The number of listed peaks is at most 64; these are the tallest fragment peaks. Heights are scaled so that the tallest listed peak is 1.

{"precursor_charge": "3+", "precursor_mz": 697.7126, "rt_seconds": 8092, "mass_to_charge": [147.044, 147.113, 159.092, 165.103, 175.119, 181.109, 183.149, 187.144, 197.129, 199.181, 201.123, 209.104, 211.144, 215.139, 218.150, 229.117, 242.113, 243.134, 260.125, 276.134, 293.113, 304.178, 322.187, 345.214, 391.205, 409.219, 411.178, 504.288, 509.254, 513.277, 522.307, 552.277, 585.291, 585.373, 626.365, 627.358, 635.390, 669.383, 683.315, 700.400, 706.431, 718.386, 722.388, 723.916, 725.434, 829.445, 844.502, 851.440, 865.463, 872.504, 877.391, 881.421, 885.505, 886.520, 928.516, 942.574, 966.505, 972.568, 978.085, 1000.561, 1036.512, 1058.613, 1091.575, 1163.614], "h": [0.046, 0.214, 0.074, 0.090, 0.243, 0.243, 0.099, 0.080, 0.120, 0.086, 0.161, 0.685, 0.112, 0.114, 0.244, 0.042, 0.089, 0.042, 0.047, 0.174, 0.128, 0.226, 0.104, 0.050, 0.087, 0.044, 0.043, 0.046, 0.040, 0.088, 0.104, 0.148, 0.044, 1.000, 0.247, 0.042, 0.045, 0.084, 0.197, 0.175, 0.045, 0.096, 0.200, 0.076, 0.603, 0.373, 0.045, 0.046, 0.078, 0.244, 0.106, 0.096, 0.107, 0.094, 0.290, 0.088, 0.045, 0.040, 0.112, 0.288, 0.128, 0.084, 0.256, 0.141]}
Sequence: IRQDLVFQYVEDPTIVR (0.99)
PTMs: none
Chemical formula: C95H151N25O28
Calculated mass: 2090.1160 Da
Error: -0.0 ppm
Share of listed intensity explained: 49%
From protein: Plexin-A4 (Plxna4, Q80UG2)
Species: Mus musculus
Measured neutral mass: 2090.116 Da
Residues whose order the peaks leave open: I1-D4, P13-V16
Peaks accounted for: 175.119 -> y1; 187.144 -> internal TI-CO; 197.129 -> internal TI-H2O; 201.123 -> internal DL-CO; 215.139 -> internal TI; 229.117 -> internal DL; 276.134 -> internal FQ; 513.277 -> b4; 585.373 -> y5; 626.365 -> b5; 700.400 -> y6; 725.434 -> b6; 829.445 -> y7; 844.502 -> a7; 872.504 -> b7; 928.516 -> y8; 972.568 -> a8; 1000.561 -> b8; 1091.575 -> y9; 1163.614 -> b9
Likely also present: HALSLIATARPPAFITTIAK (3+, m/z 698.08): 147.113 -> y1; 209.104 -> b2; 218.150 -> y2; 322.187 -> b3; 409.219 -> b4; 522.307 -> b5; 635.390 -> b6; 706.431 -> b7

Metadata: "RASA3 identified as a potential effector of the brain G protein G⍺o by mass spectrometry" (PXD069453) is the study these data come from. The analysed material came from Mus musculus. enzyme=trypsin. Acquired on Q Exactive Plus with HCD.